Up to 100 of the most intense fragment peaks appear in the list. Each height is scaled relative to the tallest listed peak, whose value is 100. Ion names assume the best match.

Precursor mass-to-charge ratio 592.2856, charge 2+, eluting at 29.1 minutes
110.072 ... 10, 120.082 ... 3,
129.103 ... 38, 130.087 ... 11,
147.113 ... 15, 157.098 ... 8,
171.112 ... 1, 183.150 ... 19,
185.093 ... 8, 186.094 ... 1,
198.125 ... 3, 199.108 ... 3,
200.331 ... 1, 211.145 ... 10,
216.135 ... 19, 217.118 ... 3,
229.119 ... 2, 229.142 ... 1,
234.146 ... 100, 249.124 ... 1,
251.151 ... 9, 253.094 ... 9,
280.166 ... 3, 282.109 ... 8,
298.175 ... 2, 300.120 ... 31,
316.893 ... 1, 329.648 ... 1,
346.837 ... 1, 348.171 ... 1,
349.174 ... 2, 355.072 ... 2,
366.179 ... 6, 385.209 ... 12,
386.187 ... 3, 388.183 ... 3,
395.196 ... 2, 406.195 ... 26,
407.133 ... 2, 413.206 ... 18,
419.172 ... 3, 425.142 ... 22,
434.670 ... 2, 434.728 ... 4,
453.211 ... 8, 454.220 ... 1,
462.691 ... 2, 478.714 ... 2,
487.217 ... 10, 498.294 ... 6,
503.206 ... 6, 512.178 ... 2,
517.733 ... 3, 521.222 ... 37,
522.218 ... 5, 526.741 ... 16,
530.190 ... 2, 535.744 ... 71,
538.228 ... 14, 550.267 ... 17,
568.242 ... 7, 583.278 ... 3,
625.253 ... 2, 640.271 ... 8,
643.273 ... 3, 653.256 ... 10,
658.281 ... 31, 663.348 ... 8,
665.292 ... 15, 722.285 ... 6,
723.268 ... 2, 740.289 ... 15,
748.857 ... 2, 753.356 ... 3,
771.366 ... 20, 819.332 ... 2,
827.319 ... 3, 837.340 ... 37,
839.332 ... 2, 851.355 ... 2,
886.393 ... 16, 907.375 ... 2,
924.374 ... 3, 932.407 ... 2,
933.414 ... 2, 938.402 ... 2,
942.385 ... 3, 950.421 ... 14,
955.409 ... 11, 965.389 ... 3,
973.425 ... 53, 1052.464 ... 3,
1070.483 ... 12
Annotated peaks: 147.11: y1; 234.15: y2; 349.17: y3; 406.20: y4; 521.22: y5; 658.28: y6; 329.65: y6^2+; 771.37: y7; 386.19: y7^2+; 886.39: y8; 973.43: y9; 487.22: y9^2+; 1070.48: y10; 535.74: y10^2+; 211.15: b2; 298.18: b3; 413.21: b4; 663.35: b6; 950.42: b9; 129.10: y1-H2O; 130.09: y1-NH3; 216.14: y2-H2O; 217.12: y2-NH3; 388.18: y4-H2O; 640.27: y6-H2O; 753.36: y7-H2O; 955.41: y9-H2O; 1052.46: y10-H2O; 526.74: y10-H2O^2+; 280.17: b3-H2O; 395.20: b4-H2O; 932.41: b9-H2O; 183.15: a2; 385.21: a4; 583.28: parent-H2O^2+; 157.10: int. PS-CO; 185.09: int. PS; 229.12: int. DL; 251.15: int. LH; 253.09: int. HN(deam); 282.11: int. PSD-H2O; 300.12: int. PSD; 366.18: int. DLH; 425.14: int. HN(deam)GD; 453.21: int. SDLH; 550.27: int. PSDLH; 665.29: int. PSDLHN(deam); 110.07: imm(H); 186.09: int. PS M+1; 933.41: b9-H2O M+1
Peptide: LPSDLHN(deam)GDSK - 0.99
Modified residues: deamidation on N7
Chemical formula: C49H78N14O20
Error: +4.2 ppm
Explained intensity: 81%
Protein: Sulfotransferase 4A1 (SULT4A1, Q9BR01)
Protein's organism: Homo sapiens

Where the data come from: This one is from Homo sapiens. Fragmented by HCD.